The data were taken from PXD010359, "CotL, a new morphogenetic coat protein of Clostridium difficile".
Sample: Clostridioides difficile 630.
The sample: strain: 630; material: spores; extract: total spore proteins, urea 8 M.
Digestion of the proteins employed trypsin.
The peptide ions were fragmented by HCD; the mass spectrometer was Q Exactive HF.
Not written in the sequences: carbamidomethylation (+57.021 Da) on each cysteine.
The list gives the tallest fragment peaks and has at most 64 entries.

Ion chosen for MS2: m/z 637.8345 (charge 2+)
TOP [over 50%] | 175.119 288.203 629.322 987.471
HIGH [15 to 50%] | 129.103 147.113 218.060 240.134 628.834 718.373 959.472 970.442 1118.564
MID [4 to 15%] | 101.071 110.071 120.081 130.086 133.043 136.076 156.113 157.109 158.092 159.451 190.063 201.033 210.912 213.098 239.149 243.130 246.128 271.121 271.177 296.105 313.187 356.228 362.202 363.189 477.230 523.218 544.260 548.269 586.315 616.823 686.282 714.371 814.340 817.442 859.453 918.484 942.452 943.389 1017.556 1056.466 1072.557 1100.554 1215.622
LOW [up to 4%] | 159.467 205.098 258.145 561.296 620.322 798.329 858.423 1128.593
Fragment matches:
629.322 precursor-NH3++
288.203 y2
987.471 b9
175.119 y1
959.472 a9
1118.564 y10
628.834 precursor-H2O++
970.442 b9-NH3
101.071 imm. Q
1100.554 b10
859.453 y8
158.092 y1-NH3
586.315 b5
714.371 b6
271.177 y2-NH3
157.109 y1-H2O
271.121 b2-NH3
1072.557 a10
858.423 b8
561.296 y5
Match: RMQGLQGSEIR 99%
Mods: none
Elemental formula: C51H91N19O17S
Monoisotopic mass: 1273.6561 Da
Precursor error: -1.3 ppm
Cleavages seen: 7 of 10
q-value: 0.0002